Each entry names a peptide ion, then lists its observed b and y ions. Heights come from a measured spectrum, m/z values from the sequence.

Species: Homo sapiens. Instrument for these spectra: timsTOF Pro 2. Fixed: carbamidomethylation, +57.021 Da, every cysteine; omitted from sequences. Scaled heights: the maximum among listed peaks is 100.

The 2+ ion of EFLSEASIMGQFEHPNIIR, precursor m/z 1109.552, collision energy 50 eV
288.203 73 y2
401.287 100 y3
477.234 33 b4
515.330 54 y4
606.277 49 b5
612.383 71 y5
749.442 67 y6
1008.471 83 b9
1025.553 38 y8
1210.633 41 y10
1541.789 19 y13

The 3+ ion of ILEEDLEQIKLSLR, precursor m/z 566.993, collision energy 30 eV
375.235 19 y3
488.319 36 y4
493.803 31 y8²⁺
550.345 26 y9²⁺
607.859 50 y10²⁺
616.414 100 y5
672.380 37 y11²⁺
729.498 11 y6
736.901 42 y12²⁺
793.443 9 y13²⁺
857.557 20 y7
986.599 9 y8

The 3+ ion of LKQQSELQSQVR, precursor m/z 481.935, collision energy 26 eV
370.245 45 b3
402.246 71 y3
489.278 100 y4
585.336 56 b5
617.337 70 y5
665.857 56 y11²⁺
714.378 12 b6
730.421 15 y6

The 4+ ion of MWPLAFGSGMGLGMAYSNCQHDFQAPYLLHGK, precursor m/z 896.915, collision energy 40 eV
318.127 55 b2
341.193 66 y3
414.242 71 y7²⁺
567.361 11 y5
713.367 58 y12²⁺
746.369 55 b6
827.477 51 y7
898.515 24 y8
914.433 27 y15²⁺
957.949 78 y16²⁺
1039.481 52 y17²⁺
1075.000 100 y18²⁺
1135.506 62 b11
1140.520 29 y19²⁺
1169.031 12 y20²⁺
1225.573 93 y21²⁺
1391.630 24 y25²⁺

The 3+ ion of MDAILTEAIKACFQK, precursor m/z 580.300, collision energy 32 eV
318.112 20 b3
391.205 44 y6²⁺
544.280 60 b5
579.315 42 b11²⁺
582.270 46 y4
645.328 100 b6
654.853 60 y11²⁺
746.913 80 y13²⁺
774.370 24 b7
781.403 88 y6
894.487 44 y7
965.524 20 y8

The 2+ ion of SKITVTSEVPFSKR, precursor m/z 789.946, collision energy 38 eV
630.382 47 b6
634.367 100 y5
733.436 41 y6
949.510 96 y8
1050.558 88 y9
1149.626 98 y10
1250.674 55 y11

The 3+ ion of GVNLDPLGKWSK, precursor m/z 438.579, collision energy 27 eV
234.145 82 y2
384.224 53 b4
408.242 100 y7²⁺
420.224 22 y3
465.756 78 y8²⁺
499.251 51 b5
605.341 25 y5
718.425 98 y6
815.477 90 y7
930.504 24 y8

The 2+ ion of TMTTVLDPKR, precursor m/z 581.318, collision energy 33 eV
400.267 45 y3
515.294 83 y4
628.378 100 y5
727.446 83 y6
929.541 72 y8

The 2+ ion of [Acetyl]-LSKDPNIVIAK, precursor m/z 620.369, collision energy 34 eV
218.150 100 y2
331.234 55 y3
430.302 53 y4
543.386 29 y5
657.429 69 y6
754.482 81 y7
869.509 99 y8
909.504 58 b8
997.604 13 y9
1084.636 29 y10

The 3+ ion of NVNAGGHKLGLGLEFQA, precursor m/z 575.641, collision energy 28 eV
328.162 29 b3
456.220 65 b5
559.807 69 b12²⁺
635.351 11 y12²⁺
663.862 42 y13²⁺
680.870 100 b14²⁺
754.404 13 b15²⁺
756.402 53 y15²⁺
891.480 24 b9
1118.607 27 b12
1231.691 26 b13
1360.733 24 b14

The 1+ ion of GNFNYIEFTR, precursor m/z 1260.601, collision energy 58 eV
319.140 21 b3
423.235 45 y3
552.278 21 y4
596.246 100 b5
828.425 66 y6
1089.536 60 y8

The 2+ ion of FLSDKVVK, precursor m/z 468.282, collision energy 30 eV
348.192 100 b3
463.219 69 b4
473.345 64 y4
588.372 40 y5
591.314 15 b5
675.404 76 y6
690.382 31 b6
788.488 40 y7
789.451 33 b7

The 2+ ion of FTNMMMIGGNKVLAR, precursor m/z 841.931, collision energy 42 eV
246.156 39 y2
249.123 81 b2
359.240 39 y3
363.166 34 b3
458.309 37 y4
494.207 73 b4
586.404 33 y5
625.247 67 b5
700.446 37 y6
756.288 87 b6
757.468 61 y7
814.489 100 y8
927.573 96 y9
1058.614 74 y10
1189.654 96 y11
1320.695 73 y12
1434.738 30 y13